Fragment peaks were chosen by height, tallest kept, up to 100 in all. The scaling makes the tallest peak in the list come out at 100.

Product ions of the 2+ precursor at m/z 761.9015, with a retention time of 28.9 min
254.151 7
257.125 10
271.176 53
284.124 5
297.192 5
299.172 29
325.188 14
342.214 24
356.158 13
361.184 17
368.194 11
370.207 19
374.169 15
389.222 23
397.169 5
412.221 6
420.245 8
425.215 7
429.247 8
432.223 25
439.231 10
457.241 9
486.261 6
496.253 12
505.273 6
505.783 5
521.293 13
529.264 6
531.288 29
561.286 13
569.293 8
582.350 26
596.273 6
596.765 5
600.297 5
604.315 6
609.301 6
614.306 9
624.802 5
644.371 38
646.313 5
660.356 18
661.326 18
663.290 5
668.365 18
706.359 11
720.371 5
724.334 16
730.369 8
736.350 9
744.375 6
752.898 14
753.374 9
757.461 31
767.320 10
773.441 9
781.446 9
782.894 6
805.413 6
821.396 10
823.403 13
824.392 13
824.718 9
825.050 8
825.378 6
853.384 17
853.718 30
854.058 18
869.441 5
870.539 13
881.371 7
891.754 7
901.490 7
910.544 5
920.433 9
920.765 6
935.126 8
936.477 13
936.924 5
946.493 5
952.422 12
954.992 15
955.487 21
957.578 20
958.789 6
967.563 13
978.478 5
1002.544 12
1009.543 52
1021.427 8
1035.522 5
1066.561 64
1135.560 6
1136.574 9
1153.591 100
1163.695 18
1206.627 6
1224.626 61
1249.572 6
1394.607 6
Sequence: AGGLASGPMLFTATTK [0.99]
Precursor error: +1.5 ppm
Share of listed intensity explained: 39%
Backbone bonds with an ion: 8 of 15
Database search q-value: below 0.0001
Protein match: Amidohydrolase-related domain-containing protein (MXAN_5572, Q1D0W2)
Residues: 652-667
Species: Myxococcus xanthus
Fragment ions:
ion	m/z
y11	1153.591
y10	1066.561
y12	1224.626
a4	271.176
y9	1009.543
b4	299.172
a5	342.214
b5	370.207
y13-H2O++	660.356
y6	668.365
precursor-H2O++	752.898
y5	521.293
b7-H2O	496.253
b6-H2O	439.231
y7	781.446
b6	457.241
y11-NH3	1136.574
y4	420.245
a6	429.247
y12-H2O	1206.627
y9++	505.273

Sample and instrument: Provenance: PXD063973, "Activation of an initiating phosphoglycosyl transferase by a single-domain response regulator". Organism of origin: Myxococcus xanthus DK 1622. Recorded for this sample: strain: DK1622 background; material: cells. Protease used: trypsin. Instrument: Orbitrap Exploris 480; fragmentation: HCD.